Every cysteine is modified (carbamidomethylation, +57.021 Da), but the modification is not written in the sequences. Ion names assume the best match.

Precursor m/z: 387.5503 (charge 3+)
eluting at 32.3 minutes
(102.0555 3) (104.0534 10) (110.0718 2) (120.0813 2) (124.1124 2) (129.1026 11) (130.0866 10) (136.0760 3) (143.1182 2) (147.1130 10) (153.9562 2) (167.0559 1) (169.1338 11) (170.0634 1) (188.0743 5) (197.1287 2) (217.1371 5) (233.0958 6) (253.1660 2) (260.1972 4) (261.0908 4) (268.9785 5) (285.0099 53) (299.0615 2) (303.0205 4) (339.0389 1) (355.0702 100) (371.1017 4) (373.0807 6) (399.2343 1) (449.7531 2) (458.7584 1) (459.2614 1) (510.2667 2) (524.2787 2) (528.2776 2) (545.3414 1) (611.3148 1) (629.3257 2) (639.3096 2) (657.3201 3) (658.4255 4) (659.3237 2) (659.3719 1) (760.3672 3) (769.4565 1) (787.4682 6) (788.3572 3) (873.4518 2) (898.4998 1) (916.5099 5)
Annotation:
129.10 → y1-H2O
104.05 → imm. M
147.11 → y1
130.09 → y1-NH3
787.47 → y6
217.14 → a2
916.51 → y7
260.20 → y2
658.43 → y5
102.06 → imm. E
449.75 → y7-H2O++
524.28 → y8++
528.28 → internal EELR
898.50 → y7-H2O
399.23 → internal ELR
545.34 → y4
769.46 → y6-H2O
459.26 → y7++ M+1
458.76 → y7++
Sequences that fit:
1) IMEELREIK - 95%
2) LMEEIRELK - 5%
Chemical formula: C50H89N13O16S; Monoisotopic mass: 1159.6271 Da; Share of listed intensity explained: 26%; Backbone bonds with an ion: 7 of 8; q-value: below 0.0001; Neutral mass: 1159.629 Da; Order taken from the database: R6-E7

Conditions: The sample was prepared from Mus musculus. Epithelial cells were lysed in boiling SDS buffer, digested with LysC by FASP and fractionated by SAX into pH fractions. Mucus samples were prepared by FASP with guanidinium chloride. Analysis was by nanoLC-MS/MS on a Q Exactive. Experimental condition: fraction: SAX fraction pH 3. Fragmentation was done with HCD.